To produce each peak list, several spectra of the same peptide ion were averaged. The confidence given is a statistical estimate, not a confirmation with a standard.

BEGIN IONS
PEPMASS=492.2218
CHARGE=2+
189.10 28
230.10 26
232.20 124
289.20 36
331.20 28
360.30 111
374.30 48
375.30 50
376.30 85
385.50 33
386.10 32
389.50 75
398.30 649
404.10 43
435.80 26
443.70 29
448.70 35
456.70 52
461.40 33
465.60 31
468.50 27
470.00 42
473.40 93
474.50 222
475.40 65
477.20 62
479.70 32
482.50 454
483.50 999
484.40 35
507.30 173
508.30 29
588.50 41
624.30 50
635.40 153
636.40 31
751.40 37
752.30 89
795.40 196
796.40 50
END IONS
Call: STC(+57.02)QFQGR (0.99)
Calculated monoisotopic mass: 982.4291 Da; Explained intensity: 63%; Protein match: Protein kinase C-binding protein NELL2 (Nell2, Q62918); Position in protein: 335-342; Stretches of unproven order: G7-R8
Assigned peaks:
parent-18(2+)	483.50
y6(2+)	398.30
y6	795.40
y4	507.30
y5	635.40
y2	232.20
y3	360.30
b6	752.30
b4	477.20
b5	624.30
y6+i	796.40
y7(2+)	448.70
y5+i	636.40
y4+i	508.30
b2	189.10
b3-18	331.20

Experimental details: Organism: Rattus norvegicus. The fragments were produced by CID. Fragment masses are of low resolution, good to about 0.5 m/z.